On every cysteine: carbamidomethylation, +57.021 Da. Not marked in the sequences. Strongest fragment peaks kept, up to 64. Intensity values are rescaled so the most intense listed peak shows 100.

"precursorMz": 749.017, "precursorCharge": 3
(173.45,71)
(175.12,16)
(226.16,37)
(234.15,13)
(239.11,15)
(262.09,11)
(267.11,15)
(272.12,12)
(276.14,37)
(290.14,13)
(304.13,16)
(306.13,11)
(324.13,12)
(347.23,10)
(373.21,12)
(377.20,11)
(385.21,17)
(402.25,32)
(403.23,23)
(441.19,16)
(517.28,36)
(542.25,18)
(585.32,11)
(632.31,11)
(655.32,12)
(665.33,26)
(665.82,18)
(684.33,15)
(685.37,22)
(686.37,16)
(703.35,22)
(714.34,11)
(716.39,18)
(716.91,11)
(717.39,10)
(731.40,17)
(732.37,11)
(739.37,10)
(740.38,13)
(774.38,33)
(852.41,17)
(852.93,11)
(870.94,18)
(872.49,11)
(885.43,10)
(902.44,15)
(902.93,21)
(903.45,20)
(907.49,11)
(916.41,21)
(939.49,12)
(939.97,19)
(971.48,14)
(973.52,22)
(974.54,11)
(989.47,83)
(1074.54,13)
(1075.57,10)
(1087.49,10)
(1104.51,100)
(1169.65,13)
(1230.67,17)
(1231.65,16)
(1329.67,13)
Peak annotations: {"y1": 175.12, "int. PK": 226.16, "a2": 276.14, "b2": 304.13, "y3": 402.25, "b3": 441.19, "y4": 517.28, "b4": 542.25, "y5": 632.31, "b5": 655.32, "y12(2+)": 665.33, "y6": 703.35, "y7": 774.38, "y15(2+)": 852.41, "y16-CH4SO(2+)": 870.94, "y8-NH3": 885.43, "y8": 902.44, "y16(2+)": 902.93, "b7": 916.41, "y17(2+)": 971.48, "y9": 989.47, "y10-NH3": 1087.49, "y10": 1104.51, "y12": 1329.67}
Interpretation: [Delta:H(2)C(2)]-NYHTLM[Oxidation]NPKDSQAADDQVR, probability 0.90
Share of listed intensity explained: 51%
Bond coverage: 14 of 18
Source protein: Major outer membrane protein (HMPREF0397_1003, D5RCR8)
Position in protein: 114-132
Taxon: Fusobacterium nucleatum

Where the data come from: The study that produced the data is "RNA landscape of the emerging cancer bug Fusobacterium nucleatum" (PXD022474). Species sampled: Fusobacterium nucleatum subsp. nucleatum ATCC 23726. Proteins alkylated, acetone precipitated and trypsin digested; peptides desalted and analysed by nano LC-MS/MS on an Orbitrap Fusion with PicoView ion source. Sample details: strain: ATCC 23726. Peptides were produced with trypsin as the protease. The mass spectrometer used was Orbitrap Fusion, with HCD as the fragmentation method.